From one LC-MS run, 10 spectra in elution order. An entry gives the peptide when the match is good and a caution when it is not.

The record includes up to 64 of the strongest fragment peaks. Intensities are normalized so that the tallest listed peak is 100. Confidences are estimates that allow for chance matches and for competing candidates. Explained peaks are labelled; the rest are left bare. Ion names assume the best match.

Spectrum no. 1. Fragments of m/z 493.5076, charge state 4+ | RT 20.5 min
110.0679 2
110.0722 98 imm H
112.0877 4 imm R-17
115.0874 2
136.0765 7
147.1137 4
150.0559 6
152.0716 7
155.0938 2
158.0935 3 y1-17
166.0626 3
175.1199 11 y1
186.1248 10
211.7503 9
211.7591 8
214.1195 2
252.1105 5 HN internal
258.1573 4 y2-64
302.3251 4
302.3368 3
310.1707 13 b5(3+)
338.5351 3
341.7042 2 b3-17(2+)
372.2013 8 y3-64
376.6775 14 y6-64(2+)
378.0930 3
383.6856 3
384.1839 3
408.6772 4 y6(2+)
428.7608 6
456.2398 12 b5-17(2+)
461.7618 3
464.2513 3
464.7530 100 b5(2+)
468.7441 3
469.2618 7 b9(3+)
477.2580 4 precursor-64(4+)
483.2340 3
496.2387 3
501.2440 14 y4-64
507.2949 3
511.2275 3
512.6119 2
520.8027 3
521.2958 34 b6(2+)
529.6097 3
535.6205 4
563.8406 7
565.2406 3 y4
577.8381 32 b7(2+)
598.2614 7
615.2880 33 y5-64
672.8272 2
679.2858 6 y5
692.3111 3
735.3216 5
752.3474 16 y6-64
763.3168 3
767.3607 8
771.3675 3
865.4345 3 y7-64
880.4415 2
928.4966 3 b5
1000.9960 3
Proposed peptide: (tmtpro)-RTHNDIIHNENM(ox)R at M+1 - 0.98
Source protein: Ezrin (Ezr, P26040)

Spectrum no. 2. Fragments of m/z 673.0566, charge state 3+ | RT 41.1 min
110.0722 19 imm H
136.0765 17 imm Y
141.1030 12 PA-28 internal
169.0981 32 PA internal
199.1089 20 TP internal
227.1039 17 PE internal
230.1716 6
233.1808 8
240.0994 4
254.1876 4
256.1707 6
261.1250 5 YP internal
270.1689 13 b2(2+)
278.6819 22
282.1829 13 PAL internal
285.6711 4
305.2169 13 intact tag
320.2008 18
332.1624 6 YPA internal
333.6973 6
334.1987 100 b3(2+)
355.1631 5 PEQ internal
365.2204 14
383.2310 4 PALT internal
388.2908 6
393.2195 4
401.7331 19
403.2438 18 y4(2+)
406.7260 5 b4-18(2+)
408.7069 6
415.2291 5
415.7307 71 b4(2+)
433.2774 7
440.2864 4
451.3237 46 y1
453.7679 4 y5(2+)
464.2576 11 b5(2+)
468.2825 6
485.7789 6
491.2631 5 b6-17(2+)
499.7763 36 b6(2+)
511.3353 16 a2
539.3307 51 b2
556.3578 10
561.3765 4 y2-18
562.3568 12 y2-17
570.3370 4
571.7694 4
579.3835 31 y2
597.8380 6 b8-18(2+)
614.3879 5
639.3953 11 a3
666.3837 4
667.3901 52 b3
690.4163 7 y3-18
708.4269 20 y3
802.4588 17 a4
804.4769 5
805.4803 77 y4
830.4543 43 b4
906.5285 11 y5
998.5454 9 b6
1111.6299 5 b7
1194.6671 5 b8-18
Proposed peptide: (tmtpro)-PHQYPALTPEQK(tmtpro) - 0.75

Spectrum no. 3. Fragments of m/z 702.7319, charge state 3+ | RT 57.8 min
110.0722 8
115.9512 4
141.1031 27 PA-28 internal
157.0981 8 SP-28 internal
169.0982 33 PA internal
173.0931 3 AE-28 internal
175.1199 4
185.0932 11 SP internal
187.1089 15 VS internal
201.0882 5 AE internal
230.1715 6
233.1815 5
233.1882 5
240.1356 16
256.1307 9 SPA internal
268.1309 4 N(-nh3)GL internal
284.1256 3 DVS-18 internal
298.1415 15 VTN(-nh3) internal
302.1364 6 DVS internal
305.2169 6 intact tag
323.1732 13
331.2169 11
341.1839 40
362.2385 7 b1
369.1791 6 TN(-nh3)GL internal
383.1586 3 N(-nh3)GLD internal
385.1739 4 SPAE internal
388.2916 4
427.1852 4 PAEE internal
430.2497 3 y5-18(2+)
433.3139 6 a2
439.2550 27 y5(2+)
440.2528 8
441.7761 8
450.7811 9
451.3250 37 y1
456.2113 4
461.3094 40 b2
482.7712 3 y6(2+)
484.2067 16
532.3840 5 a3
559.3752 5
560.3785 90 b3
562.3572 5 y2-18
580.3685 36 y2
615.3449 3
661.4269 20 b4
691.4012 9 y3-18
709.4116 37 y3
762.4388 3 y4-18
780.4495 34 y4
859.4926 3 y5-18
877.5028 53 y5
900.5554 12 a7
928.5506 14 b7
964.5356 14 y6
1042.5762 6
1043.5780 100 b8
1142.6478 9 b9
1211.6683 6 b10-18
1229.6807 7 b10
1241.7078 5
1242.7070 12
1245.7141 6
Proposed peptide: (tmtpro)-GVVTN(-nh3)GLDVSPAEEK(tmtpro) - 0.70

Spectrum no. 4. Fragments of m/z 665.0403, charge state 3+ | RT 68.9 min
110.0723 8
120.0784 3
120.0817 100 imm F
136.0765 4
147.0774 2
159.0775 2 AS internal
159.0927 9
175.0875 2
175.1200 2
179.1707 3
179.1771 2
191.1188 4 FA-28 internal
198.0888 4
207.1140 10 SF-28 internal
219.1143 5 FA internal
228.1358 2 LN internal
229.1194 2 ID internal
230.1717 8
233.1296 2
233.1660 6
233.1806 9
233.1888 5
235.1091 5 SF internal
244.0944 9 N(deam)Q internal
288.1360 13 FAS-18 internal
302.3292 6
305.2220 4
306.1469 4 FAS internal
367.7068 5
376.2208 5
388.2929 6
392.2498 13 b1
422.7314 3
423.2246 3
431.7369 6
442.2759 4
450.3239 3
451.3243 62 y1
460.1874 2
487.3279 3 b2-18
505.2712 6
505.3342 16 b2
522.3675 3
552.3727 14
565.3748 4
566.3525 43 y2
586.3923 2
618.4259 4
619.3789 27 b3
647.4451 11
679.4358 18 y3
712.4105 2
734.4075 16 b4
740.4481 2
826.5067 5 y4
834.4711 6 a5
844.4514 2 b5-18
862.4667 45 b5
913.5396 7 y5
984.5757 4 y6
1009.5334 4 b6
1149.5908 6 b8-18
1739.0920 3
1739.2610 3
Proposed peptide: (tmtpro)-SLNN(deam)QFASFIDK(tmtpro) - 0.99

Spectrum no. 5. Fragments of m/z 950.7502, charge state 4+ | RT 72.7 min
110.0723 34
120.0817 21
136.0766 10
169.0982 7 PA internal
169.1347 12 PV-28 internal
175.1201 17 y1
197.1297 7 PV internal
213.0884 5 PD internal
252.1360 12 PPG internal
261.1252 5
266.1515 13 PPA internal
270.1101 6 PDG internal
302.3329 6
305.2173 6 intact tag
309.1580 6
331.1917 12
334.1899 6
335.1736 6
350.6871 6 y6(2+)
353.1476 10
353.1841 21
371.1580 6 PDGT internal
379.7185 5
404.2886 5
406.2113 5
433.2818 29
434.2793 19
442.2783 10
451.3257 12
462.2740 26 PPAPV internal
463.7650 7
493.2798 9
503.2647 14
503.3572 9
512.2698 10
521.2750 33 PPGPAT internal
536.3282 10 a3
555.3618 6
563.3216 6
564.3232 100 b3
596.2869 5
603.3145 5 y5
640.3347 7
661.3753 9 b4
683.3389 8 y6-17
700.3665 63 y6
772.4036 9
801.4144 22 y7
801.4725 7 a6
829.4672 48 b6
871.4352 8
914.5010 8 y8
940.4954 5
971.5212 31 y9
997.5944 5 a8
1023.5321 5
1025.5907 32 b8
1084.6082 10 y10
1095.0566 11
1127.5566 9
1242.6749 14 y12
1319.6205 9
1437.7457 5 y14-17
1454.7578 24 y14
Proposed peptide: (tmtpro)-GAMPPAPVPP(ox)GTPAPPGPATMMPDGTLGLTPPTTER at M+2 - 0.25; else (tmtpro)-GAMPPAPVPPGTPAPP(ox)GPATMMPDGTLGLTPPTTER at M+2 - 0.25; else (tmtpro)-GAMPPAPVPPGTPAPPGPATMM(ox)PDGTLGLTPPTTER at M+2 - 0.15; else (tmtpro)-GAMPPAPVPPGTPAPPGPATM(ox)MPDGTLGLTPPTTER at M+2 - 0.15

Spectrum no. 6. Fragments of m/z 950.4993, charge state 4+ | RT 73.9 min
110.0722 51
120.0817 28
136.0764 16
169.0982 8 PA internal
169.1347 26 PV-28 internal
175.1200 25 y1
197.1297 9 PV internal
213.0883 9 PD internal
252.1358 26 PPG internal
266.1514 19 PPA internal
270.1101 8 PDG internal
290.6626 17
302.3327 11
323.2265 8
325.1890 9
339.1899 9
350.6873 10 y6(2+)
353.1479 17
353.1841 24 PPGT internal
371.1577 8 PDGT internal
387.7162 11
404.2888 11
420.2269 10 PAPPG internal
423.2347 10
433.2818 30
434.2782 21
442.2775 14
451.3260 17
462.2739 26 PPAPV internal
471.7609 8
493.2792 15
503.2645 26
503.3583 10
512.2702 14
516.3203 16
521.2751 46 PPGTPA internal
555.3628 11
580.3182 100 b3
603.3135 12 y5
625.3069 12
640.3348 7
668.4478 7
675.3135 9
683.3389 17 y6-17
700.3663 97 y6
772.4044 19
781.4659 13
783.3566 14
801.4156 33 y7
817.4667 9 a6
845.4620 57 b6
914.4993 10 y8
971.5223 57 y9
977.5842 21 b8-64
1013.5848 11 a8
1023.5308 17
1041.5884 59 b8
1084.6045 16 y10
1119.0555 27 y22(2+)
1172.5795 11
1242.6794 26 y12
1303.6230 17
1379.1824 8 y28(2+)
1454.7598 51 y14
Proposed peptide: (tmtpro)-GAM(ox)PPAPVPPGTPAPPGPATMMPDGTLGLTPPTTER at M+1 - 0.90
Source protein: Non-POU domain-containing octamer-binding protein (Nono, Q99K48)

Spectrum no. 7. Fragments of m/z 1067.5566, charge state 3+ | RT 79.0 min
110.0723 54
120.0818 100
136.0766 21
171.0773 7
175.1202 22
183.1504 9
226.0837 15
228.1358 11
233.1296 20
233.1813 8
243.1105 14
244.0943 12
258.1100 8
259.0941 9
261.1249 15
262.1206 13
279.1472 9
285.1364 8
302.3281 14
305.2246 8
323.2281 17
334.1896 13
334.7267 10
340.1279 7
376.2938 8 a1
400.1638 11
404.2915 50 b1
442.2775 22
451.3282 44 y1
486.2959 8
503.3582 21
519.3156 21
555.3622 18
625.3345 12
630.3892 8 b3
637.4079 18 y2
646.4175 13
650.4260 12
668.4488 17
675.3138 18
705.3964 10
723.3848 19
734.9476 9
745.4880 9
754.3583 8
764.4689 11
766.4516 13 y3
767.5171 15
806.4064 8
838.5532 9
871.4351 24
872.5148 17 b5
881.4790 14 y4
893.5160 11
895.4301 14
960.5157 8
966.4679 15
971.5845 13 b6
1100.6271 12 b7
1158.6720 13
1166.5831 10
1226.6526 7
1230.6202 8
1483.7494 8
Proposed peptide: (tmtpro)-VPELEVEEENQVQEM(ox)TLDEWK(tmtpro) at M+2 - 0.80; else (tmtpro)-VPELEVEEEN(deam)QVQEM(ox)TLDEWK(tmtpro) at M+1 - 0.05
Source protein: Intracellular hyaluronan-binding protein 4 (Habp4, Q9JKS5)

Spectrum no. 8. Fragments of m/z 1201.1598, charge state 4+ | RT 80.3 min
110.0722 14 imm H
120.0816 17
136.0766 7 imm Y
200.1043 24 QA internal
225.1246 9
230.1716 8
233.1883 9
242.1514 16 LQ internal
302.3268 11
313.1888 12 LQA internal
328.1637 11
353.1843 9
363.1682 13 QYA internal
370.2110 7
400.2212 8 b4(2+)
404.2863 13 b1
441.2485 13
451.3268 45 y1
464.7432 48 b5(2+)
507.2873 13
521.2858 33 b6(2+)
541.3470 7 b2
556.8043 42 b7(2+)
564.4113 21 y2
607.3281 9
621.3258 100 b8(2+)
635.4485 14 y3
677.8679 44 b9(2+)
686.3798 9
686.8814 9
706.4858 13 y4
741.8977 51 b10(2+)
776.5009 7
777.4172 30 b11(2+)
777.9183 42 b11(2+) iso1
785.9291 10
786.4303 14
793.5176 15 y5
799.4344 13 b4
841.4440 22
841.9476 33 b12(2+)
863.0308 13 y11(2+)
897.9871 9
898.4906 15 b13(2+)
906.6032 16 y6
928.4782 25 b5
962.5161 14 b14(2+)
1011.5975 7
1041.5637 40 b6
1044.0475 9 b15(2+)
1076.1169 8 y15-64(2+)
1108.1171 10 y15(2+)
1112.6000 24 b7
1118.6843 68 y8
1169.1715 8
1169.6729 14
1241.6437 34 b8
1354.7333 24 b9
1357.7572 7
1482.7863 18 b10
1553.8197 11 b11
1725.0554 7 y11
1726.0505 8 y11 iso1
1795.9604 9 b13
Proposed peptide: (tmtpro)-VHEEEIAELQAQ(deam)IQYAQISVEM(ox)DVSSK(tmtpro)PDLSAALK(tmtpro) at M+2 - 0.40; else (tmtpro)-VHEEEIAELQAQIQ(deam)YAQISVEM(ox)DVSSK(tmtpro)PDLSAALK(tmtpro) at M+2 - 0.40; else (tmtpro)-VHEEEIAELQAQIQYAQISVEM(ox)DVSSK(tmtpro)PDLSAALK(tmtpro) at M+3 - 0.10
Source protein: Neurofilament light polypeptide (Nefl, P08551)

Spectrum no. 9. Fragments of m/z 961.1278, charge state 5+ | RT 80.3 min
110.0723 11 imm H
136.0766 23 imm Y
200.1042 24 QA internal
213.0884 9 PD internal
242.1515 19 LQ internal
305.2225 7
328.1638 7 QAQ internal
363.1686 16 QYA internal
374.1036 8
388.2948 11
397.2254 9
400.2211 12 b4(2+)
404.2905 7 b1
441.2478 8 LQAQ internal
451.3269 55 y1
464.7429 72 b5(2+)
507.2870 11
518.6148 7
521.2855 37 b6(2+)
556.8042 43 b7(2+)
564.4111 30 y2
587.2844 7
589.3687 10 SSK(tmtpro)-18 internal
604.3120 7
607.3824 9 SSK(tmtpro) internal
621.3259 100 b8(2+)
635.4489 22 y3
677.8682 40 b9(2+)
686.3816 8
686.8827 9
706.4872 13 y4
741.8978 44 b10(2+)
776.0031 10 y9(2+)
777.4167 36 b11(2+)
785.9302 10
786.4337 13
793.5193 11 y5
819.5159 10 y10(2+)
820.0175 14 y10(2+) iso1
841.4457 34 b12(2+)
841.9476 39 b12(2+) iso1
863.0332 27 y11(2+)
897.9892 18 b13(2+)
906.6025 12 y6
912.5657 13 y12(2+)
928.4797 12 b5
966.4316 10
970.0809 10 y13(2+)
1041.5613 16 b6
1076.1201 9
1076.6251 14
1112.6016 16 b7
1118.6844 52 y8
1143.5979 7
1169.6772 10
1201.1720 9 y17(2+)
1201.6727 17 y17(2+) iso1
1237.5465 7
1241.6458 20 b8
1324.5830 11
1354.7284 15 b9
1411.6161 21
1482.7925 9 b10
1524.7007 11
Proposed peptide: (tmtpro)-VHEEEIAELQAQIQYAQISVEM(ox)DVSSK(tmtpro)PDLSAALK(tmtpro) at M+3 - 0.45; else (tmtpro)-VHEEEIAELQAQIQYAQ(deam)ISVEM(ox)DVSSK(tmtpro)PDLSAALK(tmtpro) at M+2 - 0.25; else (tmtpro)-VHEEEIAELQAQIQ(deam)YAQISVEM(ox)DVSSK(tmtpro)PDLSAALK(tmtpro) at M+2 - 0.20
Source protein: Neurofilament light polypeptide (Nefl, P08551)

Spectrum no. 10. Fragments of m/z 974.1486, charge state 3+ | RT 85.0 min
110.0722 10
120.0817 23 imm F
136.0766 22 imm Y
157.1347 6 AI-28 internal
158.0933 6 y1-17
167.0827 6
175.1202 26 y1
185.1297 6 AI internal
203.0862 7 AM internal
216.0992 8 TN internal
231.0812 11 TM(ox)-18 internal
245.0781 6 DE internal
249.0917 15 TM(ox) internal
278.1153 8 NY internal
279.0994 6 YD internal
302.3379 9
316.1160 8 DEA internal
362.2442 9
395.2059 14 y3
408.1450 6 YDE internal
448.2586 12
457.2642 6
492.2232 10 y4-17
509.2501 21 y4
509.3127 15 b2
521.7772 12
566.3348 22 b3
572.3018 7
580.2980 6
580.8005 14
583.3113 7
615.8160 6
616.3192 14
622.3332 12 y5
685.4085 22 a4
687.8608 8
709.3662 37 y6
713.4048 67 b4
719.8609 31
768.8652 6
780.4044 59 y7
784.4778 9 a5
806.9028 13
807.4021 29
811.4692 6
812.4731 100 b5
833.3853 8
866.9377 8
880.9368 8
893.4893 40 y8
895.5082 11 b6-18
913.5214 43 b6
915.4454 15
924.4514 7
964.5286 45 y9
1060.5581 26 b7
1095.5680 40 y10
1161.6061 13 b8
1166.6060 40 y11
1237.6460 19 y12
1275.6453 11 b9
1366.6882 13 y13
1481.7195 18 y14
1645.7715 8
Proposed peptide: (tmtpro)-GFGFVTM(ox)TNYDEAAMAIASLNGYR at M+1 - 0.99

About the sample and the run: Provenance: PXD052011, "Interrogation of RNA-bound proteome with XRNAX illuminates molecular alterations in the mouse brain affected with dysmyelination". Biological source: Mus musculus. Trizol phase separation; XRNAX interphase extraction after 254 nm UV crosslinking, silica purification, RNase A; trypsin digestion, on-column TMT labelling, high-pH fractionation; nano-LC PepMap C18, Q Exactive HF-X, HCD, data-dependent acquisition. The sample: material: whole brain. Proteolysis was carried out with trypsin. Instrument: Q Exactive HF-X, HCD.